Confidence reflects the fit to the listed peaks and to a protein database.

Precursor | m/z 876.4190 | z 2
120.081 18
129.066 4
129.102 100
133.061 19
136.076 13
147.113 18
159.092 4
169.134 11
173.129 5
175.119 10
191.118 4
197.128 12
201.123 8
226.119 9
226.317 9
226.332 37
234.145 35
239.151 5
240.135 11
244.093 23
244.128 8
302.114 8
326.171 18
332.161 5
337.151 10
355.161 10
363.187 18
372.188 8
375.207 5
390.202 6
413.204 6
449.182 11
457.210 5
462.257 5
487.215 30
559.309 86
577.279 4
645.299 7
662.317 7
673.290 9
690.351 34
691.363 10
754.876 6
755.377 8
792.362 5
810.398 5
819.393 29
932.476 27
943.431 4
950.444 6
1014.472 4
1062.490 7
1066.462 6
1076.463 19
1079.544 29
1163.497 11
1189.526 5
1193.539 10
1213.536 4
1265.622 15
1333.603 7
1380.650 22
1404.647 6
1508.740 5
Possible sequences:
1. DQKDWFIEMPVESK (99%)
Precursor mass error: -0.1 ppm
Matched intensity: 72%
From protein: Microtubule-associated protein 2 (Map2, P15146)
Species: Rattus norvegicus
Order taken from the database: D1-Q2
Explained peaks:
* 147.11 = y1
* 234.15 = y2
* 363.19 = y3
* 462.26 = y4
* 559.31 = y5
* 690.35 = y6
* 819.39 = y7
* 932.48 = y8
* 1079.54 = y9
* 1265.62 = y10
* 1380.65 = y11
* 1508.74 = y12
* 754.88 = y12²⁺
* 244.09 = b2
* 372.19 = b3
* 487.22 = b4
* 673.29 = b5
* 1062.49 = b8
* 1193.54 = b9
* 129.10 = y1-H2O
* 810.40 = y13-NH3²⁺
* 355.16 = b3-NH3
* 645.30 = a5
* 169.13 = int PV-CO
* 197.13 = int PV
* 244.13 = int KD
* 302.11 = int DW
* 326.17 = int PVE
* 390.20 = int FIE
* 413.20 = int PVES
* 449.18 = int DWF
* 457.21 = int EMPV
* 577.28 = int KDWF
* 120.08 = immonium F
* 159.09 = immonium W
* 755.38 = y12²⁺ isotope
Probably co-isolated: YSVAGLSPYSDYEFR (2+), giving y1 175.12, y8 1076.46, y9 1163.50, y11 1333.60, y12 1404.65

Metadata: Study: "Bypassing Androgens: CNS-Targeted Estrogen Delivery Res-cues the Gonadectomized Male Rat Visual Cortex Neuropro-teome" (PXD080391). This sample is of Rattus norvegicus origin. Conditions of this sample: strain: Brown Norway; material: visual cortex. The proteins were cleaved with trypsin. Tandem mass spectra were obtained on Orbitrap Exploris 480.